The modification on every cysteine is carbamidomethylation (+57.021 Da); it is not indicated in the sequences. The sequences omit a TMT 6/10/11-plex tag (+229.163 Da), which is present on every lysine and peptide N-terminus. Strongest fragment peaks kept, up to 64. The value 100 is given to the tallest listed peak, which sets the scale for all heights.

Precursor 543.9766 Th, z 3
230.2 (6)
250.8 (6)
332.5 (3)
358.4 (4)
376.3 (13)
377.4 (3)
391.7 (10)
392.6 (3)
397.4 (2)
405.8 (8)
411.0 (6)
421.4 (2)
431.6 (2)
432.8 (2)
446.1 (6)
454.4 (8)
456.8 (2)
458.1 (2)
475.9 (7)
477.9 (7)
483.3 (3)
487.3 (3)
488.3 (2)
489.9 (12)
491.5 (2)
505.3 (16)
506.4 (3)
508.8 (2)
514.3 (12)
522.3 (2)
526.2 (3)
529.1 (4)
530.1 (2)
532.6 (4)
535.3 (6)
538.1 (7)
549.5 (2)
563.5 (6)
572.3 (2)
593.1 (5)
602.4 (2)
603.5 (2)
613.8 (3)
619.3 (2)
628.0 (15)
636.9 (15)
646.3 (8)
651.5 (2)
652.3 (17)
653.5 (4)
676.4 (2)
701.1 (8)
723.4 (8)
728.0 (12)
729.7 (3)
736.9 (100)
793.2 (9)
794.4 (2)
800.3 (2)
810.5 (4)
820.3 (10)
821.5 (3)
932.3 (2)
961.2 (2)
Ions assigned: 376.3 y1 +K | 505.3 y2 +E | 652.3 y3 +F | 723.4 y4 +A | 820.3 y5 +P | 810.5 b4 | 405.8 b4^2 | 489.9 b6^2 +PA | 628.0 b8^2 +FE | 487.3 y2-H2O | 646.3 b3-NH3 | 377.4 y1 13C | 506.4 y2 13C | 653.5 y3 13C
Peptide call: NRYFPAFEK - 0.99
PTMs: only the fixed ones
Elemental formula: C72[13C]8H118N16[15N]2O18
Bond coverage: 5 of 8
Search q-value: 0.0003
Precursor neutral mass: 1628.908 Da
Order not shown by the fragments: N1-F4

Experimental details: Source organism: Homo sapiens. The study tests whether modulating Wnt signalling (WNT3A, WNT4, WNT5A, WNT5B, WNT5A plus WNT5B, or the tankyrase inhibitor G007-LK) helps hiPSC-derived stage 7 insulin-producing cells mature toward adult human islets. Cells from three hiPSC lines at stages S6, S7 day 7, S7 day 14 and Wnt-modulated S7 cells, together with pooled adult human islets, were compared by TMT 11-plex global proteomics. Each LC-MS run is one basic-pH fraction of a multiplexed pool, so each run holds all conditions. Sample details: run type: fraction series; material: hiPSC-derived pancreatic endocrine cells and adult pancreatic islets (mixed in TMT pool); extract: basic pH reversed-phase peptide fraction. Digestion of the proteins employed trypsin. The spectra come from Orbitrap Fusion, and fragmentation was by CID. Expect fragment mass errors of up to 0.5 m/z.